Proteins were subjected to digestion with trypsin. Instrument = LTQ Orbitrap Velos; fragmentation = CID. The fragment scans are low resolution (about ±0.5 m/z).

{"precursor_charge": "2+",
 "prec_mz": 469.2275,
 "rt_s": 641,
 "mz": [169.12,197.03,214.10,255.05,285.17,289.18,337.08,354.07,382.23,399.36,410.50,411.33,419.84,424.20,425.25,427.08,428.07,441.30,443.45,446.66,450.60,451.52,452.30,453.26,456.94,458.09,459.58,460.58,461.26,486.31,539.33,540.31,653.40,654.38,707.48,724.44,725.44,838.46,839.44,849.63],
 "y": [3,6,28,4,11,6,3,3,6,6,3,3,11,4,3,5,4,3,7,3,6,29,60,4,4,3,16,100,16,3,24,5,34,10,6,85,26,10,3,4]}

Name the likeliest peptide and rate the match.
VNANSYNR
Conf.: confident, 99%

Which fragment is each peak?
214.10 (b2), 285.17 (b3), 289.18 (y2), 382.23 (b4-17), 399.36 (b4), 419.84 (y7(2+)), 452.30 (y3), 453.26 (y3 M+1), 460.58 (parent-18(2+)), 486.31 (b5), 539.33 (y4), 540.31 (y4 M+1), 653.40 (y5), 654.38 (y5 M+1), 724.44 (y6), 725.44 (y6 M+1), 838.46 (y7), 839.44 (y7 M+1)

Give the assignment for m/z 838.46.
m/z 838.46 is identified as y7, representing the last 7 residues (NANSYNR), charge 1+.

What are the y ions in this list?
y2, y3, y4, y5, y6 and y7.

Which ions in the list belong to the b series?
b2, b3, b4 and b5.

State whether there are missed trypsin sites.
No.